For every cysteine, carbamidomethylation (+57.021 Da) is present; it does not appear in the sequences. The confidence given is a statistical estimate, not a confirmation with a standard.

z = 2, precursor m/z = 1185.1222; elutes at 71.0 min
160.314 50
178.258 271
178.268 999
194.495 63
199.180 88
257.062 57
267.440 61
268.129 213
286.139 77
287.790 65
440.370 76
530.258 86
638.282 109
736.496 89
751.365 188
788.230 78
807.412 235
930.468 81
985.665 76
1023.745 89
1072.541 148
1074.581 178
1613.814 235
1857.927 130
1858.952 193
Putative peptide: IIPSTPFPQEGQPLILTCE(me)SK (35%)
Peak identities: 199.18 is a2 | 268.13 is int PST-H2O | 286.14 is int PST | 530.26 is int PSTPF | 638.28 is y5 | 751.37 is y6 | 807.41 is y14^2 | 1074.58 is y9 | 1613.81 is y14 | 1857.93 is y16

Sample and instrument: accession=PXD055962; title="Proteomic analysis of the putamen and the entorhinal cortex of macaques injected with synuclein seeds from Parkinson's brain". Experimental condition: organism: Papio (baboon). The sample was digested using trypsin. Instrument used: Orbitrap Fusion Lumos. Fragmentation used: HCD.